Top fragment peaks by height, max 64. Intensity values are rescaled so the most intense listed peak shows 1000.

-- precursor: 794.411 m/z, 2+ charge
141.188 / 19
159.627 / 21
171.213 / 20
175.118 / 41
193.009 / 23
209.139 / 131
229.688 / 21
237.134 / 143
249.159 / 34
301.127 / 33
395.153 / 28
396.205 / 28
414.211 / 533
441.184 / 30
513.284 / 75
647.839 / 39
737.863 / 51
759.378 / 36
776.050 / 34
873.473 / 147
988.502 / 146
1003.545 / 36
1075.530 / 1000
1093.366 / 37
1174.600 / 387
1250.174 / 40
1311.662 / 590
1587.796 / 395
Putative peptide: LYHVSDSEGNLVVR
Est. probability: 99%
Mods: none; Chemical formula: C69H110N20O23; Calculated mass: 1586.8053 Da; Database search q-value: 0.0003; From protein: Villin-1 (VIL1, P09327); Position in protein: 255-268
Identified fragments:
ion	m/z
y1	175.118
internal HV-28	209.139
internal HV	237.134
a2	249.159
internal YH	301.127
b3-18	396.205
b3	414.211
b4	513.284
y13^2	737.863
y8	873.473
y9	988.502
y10	1075.530
y11	1174.600
y12	1311.662
parent	1587.796

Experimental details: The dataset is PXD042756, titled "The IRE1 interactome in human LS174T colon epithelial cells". The sample analysed here came from Homo sapiens. Enzymatic digestion was performed using trypsin. Measured on Q Exactive. Where isotope peaks gave a fragment's charge, it was converted to its singly charged m/z.